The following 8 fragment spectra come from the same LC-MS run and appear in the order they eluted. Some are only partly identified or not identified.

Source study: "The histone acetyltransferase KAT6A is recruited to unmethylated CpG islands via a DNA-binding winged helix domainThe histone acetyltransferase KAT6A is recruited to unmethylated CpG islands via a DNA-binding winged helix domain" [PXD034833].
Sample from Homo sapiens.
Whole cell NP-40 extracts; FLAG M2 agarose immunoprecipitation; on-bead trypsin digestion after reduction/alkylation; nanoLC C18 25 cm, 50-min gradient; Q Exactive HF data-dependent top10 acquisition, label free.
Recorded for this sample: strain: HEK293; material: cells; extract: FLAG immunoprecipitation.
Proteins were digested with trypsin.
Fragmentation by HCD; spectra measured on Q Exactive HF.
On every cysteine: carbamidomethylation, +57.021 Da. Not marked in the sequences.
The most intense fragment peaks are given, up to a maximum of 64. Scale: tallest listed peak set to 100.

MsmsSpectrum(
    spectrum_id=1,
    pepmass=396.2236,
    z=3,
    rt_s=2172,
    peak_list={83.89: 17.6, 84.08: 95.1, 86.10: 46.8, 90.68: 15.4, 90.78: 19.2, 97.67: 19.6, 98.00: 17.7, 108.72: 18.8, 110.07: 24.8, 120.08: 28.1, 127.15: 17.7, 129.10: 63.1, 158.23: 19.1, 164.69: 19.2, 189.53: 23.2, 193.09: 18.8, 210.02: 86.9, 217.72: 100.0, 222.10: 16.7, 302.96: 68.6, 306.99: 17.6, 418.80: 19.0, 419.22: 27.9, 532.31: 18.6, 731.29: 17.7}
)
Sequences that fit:
1. KFLEHLSGAGK	low
Neutral mass: 1185.649 Da
Assignments:
K-NH3 immonium 84.08
y1-H2O 129.10
L/I immonium 86.10
F immonium 120.08
y5 419.22
H immonium 110.07
y6 532.31

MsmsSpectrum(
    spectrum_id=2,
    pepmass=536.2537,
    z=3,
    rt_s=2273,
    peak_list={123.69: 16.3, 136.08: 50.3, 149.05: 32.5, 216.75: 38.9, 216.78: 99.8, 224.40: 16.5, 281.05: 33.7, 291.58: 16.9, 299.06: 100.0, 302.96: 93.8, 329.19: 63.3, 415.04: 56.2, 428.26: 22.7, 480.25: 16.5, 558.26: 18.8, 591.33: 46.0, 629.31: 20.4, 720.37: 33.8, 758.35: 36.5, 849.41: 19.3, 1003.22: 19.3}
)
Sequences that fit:
1. GRGTGEAEEEYVGPR	very high
Chemical formula: C66H103N21O26; Calculated mass: 1605.7383 Da; Bonds covered: 7 of 14; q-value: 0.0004; Protein: Bystin (BYSL, Q13895); Species: Homo sapiens; Neutral mass: 1605.739 Da; Order not fixed by the main ion series: G1-E6, G13-R15
Assignments:
y3 329.19
Y immonium 136.08
y5 591.33
b8 758.35
y6 720.37
y4 428.26
b7 629.31
y7 849.41
b6 558.26

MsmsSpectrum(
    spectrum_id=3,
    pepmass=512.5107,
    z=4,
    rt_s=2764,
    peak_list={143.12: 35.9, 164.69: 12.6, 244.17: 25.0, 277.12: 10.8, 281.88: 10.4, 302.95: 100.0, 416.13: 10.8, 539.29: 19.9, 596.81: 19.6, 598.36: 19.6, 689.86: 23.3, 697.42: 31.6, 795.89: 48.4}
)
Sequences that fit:
1. AVASQPDSVDAAERAEKFR	low
Neutral mass: 2046.014 Da
Assignments:
y14^2 795.89
a2 143.12
y12^2 689.86
y9^2 539.29
y10^2 596.81

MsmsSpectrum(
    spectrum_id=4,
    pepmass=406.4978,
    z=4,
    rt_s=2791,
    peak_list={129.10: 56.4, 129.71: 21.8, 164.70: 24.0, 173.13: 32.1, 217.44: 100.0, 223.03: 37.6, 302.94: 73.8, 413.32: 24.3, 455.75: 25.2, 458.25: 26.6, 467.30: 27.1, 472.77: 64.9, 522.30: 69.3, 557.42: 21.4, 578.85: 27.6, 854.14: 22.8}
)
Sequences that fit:
1. GKPLALVEEIRNRK	low
Neutral mass: 1621.962 Da
Assignments:
y8^2 522.30
y7^2 472.77
y1-H2O 129.10
y9^2 578.85
b5 467.30

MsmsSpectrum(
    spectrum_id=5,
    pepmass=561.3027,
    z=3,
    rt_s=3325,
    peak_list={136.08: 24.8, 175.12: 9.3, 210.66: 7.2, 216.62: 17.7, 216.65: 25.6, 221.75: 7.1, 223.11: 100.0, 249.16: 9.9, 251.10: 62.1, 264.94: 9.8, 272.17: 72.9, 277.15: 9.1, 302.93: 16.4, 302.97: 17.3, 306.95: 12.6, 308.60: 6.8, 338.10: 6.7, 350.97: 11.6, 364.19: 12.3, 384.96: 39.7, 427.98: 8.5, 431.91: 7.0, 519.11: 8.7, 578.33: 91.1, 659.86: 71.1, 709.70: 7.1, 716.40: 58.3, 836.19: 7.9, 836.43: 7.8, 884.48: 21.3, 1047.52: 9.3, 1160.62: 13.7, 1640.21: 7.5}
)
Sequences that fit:
1. SYLYPSTLVRTEPR	high
Chemical formula: C76H120N20O23; Calculated mass: 1680.8835 Da; Bonds covered: 5 of 13; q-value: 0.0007; Protein: Kinesin-like protein KIF11 (KIF11, P52732); Species: Homo sapiens; Neutral mass: 1680.886 Da; Order not fixed by the main ion series: S1-Y2, P5-E12
Assignments:
a2 223.11
y10^2 578.33
y2 272.17
y11^2 659.86
b2 251.10
y12^2 716.40
Y immonium 136.08
b3 364.19
int YL-CO 249.16
y1 175.12
int YL 277.15

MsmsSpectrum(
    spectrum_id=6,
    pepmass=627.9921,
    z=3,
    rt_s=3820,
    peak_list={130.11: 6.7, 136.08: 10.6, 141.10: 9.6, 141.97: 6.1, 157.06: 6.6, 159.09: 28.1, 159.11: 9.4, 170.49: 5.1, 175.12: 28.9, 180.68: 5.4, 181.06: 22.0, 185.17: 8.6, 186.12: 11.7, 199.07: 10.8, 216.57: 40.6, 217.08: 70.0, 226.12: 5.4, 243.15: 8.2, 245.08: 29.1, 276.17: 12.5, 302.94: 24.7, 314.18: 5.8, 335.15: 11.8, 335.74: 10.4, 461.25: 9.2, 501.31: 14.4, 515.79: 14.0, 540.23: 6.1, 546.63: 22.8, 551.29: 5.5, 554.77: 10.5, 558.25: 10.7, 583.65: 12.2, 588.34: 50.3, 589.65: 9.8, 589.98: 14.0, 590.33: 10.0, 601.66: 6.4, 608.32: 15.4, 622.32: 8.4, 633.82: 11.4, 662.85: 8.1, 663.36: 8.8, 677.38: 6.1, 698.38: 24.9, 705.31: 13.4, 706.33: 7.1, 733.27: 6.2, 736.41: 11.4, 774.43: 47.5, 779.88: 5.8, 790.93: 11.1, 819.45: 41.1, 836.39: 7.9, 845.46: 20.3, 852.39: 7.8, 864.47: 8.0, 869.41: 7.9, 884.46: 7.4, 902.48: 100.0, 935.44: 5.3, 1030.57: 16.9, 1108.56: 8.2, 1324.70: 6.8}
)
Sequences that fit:
1. DEGGKAFFKGAWSNVLR	very high
Chemical formula: C86H128N24O24; Calculated mass: 1880.9533 Da; Bonds covered: 13 of 16; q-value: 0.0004; Neutral mass: 1880.954 Da; Order not fixed by the main ion series: G4-K5, N14-L16
Assignments:
y8 902.48
a2 217.08
y5 588.34
y6 774.43
y15^2 819.45
b2 245.08
y1 175.12
W immonium 159.09
y12^2 698.38
y15^3 546.63
y7 845.46
y9 1030.57
y4 501.31
y9^2 515.79
y16^3 13C 589.98
b7 705.31
int FK 276.17
int GK 186.12
y14^2 790.93
b6 558.25
b11^2 554.77
y16^3 589.65
p-NH3^3 622.32
int GGK 243.15
y11^2 662.85
b8 852.39
y8-H2O 884.46
y11 1324.70
b6-H2O 540.23
int GGKA 314.18

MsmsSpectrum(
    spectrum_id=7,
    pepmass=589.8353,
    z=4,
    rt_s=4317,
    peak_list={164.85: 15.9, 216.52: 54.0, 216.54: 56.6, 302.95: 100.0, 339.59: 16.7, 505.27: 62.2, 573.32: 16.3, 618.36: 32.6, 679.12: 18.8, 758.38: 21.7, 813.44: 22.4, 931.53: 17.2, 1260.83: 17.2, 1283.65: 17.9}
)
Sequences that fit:
1. LRSGGTEGLLAEKLEALITQTR	low
Neutral mass: 2355.312 Da
Assignments:
y4 505.27
y5 618.36
b16^2 813.44
b8 758.38
y8 931.53

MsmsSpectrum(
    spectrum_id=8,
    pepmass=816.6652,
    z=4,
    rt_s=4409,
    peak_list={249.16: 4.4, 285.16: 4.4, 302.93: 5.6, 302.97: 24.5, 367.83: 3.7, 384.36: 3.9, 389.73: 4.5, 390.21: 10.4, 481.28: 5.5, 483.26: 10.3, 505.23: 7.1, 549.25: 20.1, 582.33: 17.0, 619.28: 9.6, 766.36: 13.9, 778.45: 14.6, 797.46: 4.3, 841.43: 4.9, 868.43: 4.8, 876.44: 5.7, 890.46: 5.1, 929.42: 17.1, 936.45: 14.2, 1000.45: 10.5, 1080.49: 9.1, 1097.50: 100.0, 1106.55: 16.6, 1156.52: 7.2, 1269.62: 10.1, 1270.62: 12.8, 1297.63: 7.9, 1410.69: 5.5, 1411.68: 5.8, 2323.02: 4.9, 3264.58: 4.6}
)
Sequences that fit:
1. MKETAEAYLGQPVKHAVITVPAYFNDSQR	high
Chemical formula: C146H227N39O44S; Calculated mass: 3262.6445 Da; Bonds covered: 9 of 28; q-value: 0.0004; Protein: Heat shock 70 kDa protein 6 (HSPA6, P17066); Species: Homo sapiens; Neutral mass: 3262.632 Da; Order not fixed by the main ion series: M1-V17, T19-V20, S27-R29
Assignments:
y9 1097.50
y9^2 549.25
y7 929.42
y6 766.36
y8 1000.45
y3 390.21
y5 619.28
y9-NH3 1080.49
y11 1297.63
y4 505.23
y12 1410.69